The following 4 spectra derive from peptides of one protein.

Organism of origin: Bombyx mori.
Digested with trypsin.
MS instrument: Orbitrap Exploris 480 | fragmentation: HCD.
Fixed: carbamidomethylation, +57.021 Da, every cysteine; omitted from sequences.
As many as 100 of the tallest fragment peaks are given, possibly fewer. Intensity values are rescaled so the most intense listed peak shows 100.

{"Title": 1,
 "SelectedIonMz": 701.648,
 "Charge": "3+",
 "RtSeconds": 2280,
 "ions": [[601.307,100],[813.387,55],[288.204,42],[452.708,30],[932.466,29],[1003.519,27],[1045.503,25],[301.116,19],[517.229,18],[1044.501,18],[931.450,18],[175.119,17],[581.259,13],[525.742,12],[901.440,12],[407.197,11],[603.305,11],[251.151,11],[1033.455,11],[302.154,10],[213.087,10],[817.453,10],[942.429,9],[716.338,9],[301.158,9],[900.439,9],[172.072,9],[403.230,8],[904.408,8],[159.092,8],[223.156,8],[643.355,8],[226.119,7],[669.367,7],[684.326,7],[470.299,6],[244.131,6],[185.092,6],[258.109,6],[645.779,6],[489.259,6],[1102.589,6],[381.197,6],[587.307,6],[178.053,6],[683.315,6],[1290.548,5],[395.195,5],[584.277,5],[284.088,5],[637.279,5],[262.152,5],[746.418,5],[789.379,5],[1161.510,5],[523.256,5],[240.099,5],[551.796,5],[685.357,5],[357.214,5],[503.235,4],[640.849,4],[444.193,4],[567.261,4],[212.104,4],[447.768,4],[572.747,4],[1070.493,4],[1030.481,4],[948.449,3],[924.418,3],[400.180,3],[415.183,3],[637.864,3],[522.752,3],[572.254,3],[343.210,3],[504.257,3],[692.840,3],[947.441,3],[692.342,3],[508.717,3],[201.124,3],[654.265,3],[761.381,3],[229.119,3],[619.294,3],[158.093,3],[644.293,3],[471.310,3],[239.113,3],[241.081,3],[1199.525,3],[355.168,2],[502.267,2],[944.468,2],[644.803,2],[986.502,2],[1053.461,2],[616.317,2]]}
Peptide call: HLTHNWDEQEPDPNQSR, 99%
Annotated peaks: y1 (175.119), y2 (262.152), y4 (504.257), y5 (601.307), y5++ (301.158), y6 (716.338), y7 (813.387), y7++ (407.197), y8 (942.429), y9 (1070.493), y10 (1199.525), b2 (251.151), b4 (489.259), b5 (603.305), b5++ (302.154), b6 (789.379), b6++ (395.195), b7 (904.408), b7++ (452.708), b8 (1033.455), b8++ (517.229), b9 (1161.510), b9++ (581.259), b10 (1290.548), b10++ (645.779), y1-NH3 (158.093), y5-NH3 (584.277), y8-H2O (924.418), y9-NH3 (1053.461), b7-NH3++ (444.193), b8-NH3++ (508.717), b9-H2O++ (572.254), b9-NH3++ (572.747), a2 (223.156), a6 (761.381), internal PD-CO (185.092), internal PN (212.104), internal PD (213.087), internal TH (239.113), internal EQ-H2O (240.099), internal EQ (258.109), Imm-W (159.092)

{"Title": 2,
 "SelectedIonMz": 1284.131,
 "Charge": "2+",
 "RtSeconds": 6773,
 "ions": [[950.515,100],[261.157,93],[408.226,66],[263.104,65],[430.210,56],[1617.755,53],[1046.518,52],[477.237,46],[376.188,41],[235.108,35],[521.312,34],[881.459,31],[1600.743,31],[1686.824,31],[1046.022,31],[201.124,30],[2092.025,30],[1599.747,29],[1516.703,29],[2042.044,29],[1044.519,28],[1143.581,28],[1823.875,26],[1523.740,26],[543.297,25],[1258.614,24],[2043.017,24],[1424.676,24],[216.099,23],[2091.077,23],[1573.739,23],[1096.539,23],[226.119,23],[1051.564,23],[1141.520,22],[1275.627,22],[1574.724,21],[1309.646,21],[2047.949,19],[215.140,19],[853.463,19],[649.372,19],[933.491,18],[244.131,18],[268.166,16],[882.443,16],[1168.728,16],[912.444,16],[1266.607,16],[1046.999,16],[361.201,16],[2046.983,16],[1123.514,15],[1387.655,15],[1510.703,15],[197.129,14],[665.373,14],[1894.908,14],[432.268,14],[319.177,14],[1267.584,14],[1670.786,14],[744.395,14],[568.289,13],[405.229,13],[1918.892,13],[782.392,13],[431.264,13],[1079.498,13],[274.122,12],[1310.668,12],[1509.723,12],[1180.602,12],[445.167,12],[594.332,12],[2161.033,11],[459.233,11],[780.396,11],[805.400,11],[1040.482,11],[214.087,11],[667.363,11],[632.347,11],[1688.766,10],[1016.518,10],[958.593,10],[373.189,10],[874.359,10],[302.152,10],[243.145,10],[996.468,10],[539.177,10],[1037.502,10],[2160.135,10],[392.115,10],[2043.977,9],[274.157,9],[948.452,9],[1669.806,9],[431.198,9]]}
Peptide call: DFLTPVAHYVDEETPGFQIFNK, 99%
Annotated peaks: y2 (261.157), y3 (408.226), y4 (521.312), y5 (649.372), y7 (853.463), y8 (950.515), y9 (1051.564), y10 (1180.602), y11 (1309.646), y12 (1424.676), y13 (1523.740), y14 (1686.824), y15 (1823.875), y15++ (912.444), y16 (1894.908), y18++ (1046.022), y19++ (1096.539), b2 (263.104), b3 (376.188), b4 (477.237), b7 (744.395), b8 (881.459), b9 (1044.519), b10 (1143.581), b11 (1258.614), b12 (1387.655), b13 (1516.703), b14 (1617.755), b17 (1918.892), y2-H2O (243.145), y2-NH3 (244.131), y5-NH3 (632.347), y8-NH3 (933.491), y14-NH3 (1669.806), y18-NH3++ (1037.502), b4-H2O (459.233), b14-H2O (1599.747), a2 (235.108), a9 (1016.518), p-NH3++ (1275.627), internal PV (197.129), internal LT (215.140), internal PVA (268.166), internal PGF (302.152), internal PVAH (405.229), internal PGFQ (430.210), internal PGFQI (543.297), internal PVAHY (568.289), internal PVAHYV (667.363), y18++ iso1 (1046.518), b14-H2O iso1 (1600.743)

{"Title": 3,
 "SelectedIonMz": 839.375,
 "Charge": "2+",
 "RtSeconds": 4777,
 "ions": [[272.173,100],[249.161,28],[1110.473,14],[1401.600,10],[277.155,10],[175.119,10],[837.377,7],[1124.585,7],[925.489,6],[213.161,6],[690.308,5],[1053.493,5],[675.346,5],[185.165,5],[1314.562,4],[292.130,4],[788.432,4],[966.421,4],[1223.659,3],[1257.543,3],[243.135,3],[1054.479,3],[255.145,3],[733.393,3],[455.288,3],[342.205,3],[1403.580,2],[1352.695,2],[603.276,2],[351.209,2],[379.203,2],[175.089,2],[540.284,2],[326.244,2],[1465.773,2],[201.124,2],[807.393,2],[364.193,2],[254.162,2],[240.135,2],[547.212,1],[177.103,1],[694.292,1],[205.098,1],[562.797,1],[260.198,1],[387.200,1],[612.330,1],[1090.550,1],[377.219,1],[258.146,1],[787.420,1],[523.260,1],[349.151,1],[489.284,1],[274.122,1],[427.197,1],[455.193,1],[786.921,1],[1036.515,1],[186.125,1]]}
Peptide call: YLSGFGSEFSSEDPR, 99%
Annotated peaks: y1 (175.119), y2 (272.173), y3 (387.200), y5 (603.276), y6 (690.308), y7 (837.377), y8 (966.421), y10 (1110.473), y11 (1257.543), y12 (1314.562), y13 (1401.600), b2 (277.155), y2-H2O (254.162), y2-NH3 (255.145), a2 (249.161), internal GF-CO (177.103), internal LS (201.124), internal GF (205.098), internal LSG-H2O (240.135), internal LSG (258.146), internal SGF (292.130), internal SGFG (349.151)

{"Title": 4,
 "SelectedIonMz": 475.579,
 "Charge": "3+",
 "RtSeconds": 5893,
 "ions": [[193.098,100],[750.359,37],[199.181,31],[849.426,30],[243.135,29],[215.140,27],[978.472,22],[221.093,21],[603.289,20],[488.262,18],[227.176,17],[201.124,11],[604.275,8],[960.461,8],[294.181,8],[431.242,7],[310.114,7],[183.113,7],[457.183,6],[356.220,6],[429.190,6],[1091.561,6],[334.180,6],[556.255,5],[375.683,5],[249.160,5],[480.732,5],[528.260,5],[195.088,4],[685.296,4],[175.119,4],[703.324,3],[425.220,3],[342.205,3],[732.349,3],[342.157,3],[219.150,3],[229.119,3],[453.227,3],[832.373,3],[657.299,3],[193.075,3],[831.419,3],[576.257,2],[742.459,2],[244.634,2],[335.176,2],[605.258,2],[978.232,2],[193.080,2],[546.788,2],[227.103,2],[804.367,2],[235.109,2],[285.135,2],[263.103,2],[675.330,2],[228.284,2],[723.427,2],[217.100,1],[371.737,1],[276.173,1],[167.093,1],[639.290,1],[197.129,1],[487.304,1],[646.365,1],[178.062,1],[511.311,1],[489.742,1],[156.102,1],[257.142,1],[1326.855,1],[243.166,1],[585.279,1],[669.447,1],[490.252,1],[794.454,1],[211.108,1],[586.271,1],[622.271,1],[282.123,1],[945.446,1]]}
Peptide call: GYILEVFDGHFK, 99%
Annotated peaks: y2 (294.181), y3 (431.242), y4 (488.262), y4++ (244.634), y5 (603.289), y6 (750.359), y6++ (375.683), y7 (849.426), y7++ (425.220), y8 (978.472), y8++ (489.742), y9 (1091.561), b2 (221.093), b3 (334.180), y2-H2O (276.173), y5-H2O (585.279), y5-NH3 (586.271), y6-H2O (732.349), y7-H2O (831.419), y8-H2O (960.461), y8-H2O++ (480.732), a2 (193.098), internal GH-CO (167.093), internal GH (195.088), internal IL-CO (199.181), internal EV-CO (201.124), internal EV-H2O (211.108), internal LE-CO (215.140), internal IL (227.176), internal EV (229.119), internal FD-CO (235.109), internal LE (243.135), internal HF-CO (257.142), internal FD (263.103), internal HF (285.135), internal DGH (310.114), internal GHF (342.157), internal LEV (342.205), internal ILE (356.220), internal FDGH (457.183)

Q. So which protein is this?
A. Homogentisate 1,2-dioxygenase (101747176, A0A8R2AMS2).

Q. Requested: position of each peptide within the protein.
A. YLSGFGSEFSSEDPR (6-20), HLTHNWDEQEPDPNQSR (81-97), GYILEVFDGHFK (197-208), DFLTPVAHYVDEETPGFQIFNK (225-246).

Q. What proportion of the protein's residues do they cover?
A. 66 of its 438 residues (15%).